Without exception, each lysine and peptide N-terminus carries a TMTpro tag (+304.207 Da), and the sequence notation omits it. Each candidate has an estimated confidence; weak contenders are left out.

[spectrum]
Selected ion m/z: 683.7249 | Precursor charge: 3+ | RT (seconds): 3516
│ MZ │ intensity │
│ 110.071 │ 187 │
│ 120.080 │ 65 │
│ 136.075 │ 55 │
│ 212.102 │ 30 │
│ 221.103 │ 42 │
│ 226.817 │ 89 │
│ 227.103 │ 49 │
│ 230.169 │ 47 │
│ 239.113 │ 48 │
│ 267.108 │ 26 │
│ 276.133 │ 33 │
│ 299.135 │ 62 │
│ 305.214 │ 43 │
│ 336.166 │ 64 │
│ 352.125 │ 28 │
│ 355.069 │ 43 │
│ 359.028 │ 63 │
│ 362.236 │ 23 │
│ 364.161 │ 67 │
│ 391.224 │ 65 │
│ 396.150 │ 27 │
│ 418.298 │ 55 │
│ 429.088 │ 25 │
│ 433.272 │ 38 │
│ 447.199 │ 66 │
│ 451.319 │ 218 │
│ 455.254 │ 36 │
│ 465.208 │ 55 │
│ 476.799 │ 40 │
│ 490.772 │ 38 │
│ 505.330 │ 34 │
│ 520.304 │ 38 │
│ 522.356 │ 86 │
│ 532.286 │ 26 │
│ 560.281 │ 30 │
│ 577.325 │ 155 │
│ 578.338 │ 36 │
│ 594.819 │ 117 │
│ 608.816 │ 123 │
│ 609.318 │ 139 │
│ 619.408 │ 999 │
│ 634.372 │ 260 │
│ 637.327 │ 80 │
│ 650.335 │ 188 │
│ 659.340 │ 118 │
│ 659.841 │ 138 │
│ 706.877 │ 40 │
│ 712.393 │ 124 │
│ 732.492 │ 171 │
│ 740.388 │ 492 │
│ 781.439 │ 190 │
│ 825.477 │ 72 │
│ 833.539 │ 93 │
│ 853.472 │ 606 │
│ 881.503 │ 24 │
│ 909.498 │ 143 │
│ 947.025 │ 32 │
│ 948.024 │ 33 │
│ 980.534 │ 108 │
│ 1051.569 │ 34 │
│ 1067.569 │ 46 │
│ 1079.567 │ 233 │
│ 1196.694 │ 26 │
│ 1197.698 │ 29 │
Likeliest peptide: GASGYLPEHTLPAK
Probability: 0.99
PTMs: only the fixed ones
Molecular formula: C81[13C]14H151N19[15N]4O26
Explained intensity: 71%
Bond coverage: 12 of 13
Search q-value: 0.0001
Neutral mass: 2048.153 Da
Matched peaks:
110.071 imm H
136.075 imm Y
221.103 internal-HT-H2O
227.103 internal-PE
239.113 internal-HT
267.108 internal-EH
305.214 cleaved tag
362.236 b1
364.161 internal-PEH
433.272 b2
451.319 y1
465.208 internal-PEHT
476.799 y6-H2O^2
505.330 y2-NH3
520.304 b3
522.356 y2
577.325 b4
608.816 b9^2
609.318 b9^2 isotope
619.408 y3
650.335 b10-H2O^2
659.340 b10^2
659.841 b10^2 isotope
706.877 b11-H2O^2
712.393 a5
732.492 y4
740.388 b5
825.477 a6
833.539 y5
853.472 b6
1051.569 a8
1079.567 b8
1196.694 y8
1197.698 y8 isotope

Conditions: The protease used was trypsin. Which instrument? Orbitrap Fusion Lumos.